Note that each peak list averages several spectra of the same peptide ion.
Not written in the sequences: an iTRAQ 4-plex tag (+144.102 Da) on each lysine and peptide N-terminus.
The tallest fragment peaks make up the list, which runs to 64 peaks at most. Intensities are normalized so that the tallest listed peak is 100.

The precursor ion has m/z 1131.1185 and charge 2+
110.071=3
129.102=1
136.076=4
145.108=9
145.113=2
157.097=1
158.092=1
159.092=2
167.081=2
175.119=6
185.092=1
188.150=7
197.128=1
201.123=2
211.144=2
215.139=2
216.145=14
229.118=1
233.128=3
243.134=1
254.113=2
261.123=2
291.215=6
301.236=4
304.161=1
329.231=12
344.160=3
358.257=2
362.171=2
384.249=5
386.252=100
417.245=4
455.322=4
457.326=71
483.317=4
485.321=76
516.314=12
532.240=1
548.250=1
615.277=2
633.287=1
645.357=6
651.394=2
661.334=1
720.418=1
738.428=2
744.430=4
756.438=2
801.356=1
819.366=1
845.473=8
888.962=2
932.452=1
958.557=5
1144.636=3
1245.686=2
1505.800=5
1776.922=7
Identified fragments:
m/z 175.119: y1
m/z 304.161: y2
m/z 417.245: y3
m/z 516.314: y4
m/z 645.357: y5
m/z 744.430: y6
m/z 845.473: y7
m/z 958.557: y8
m/z 1144.636: y9
m/z 1245.686: y10
m/z 1505.800: y12
m/z 1776.922: y15
m/z 888.962: y15^2
m/z 216.145: b1
m/z 329.231: b2
m/z 386.252: b3
m/z 485.321: b4
m/z 756.438: b7
m/z 158.092: y1-NH3
m/z 651.394: b6-H2O
m/z 738.428: b7-H2O
m/z 188.150: a1
m/z 301.236: a2
m/z 358.257: a3
m/z 457.326: a4
m/z 129.102: internal GV-CO
m/z 157.097: internal GV
m/z 167.081: internal PS-H2O
m/z 185.092: internal PS
m/z 197.128: internal VP
m/z 201.123: internal TV
m/z 215.139: internal LT
m/z 229.118: internal VE
m/z 233.128: internal PY-CO
m/z 243.134: internal LE
m/z 261.123: internal PY
m/z 344.160: internal PYT-H2O
m/z 362.171: internal PYT
m/z 532.240: internal PSSPY
m/z 548.250: internal PYTW
m/z 633.287: internal PSSPYT
m/z 661.334: internal PYTWL
m/z 136.076: imm(Y)
m/z 159.092: imm(W)
m/z 145.108: intact tag
Potential peptides:
1. ALGVPSSPYTWLTVEVLER: near certain, 99%
Molecular formula: C102[13C]3H165N24[15N]O30 | Cleavages seen: 15 of 18 | Stretches of unproven order: P5-S7, P8-Y9

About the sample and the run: The sample was obtained from Plasmodium falciparum. Fragmentation method: HCD.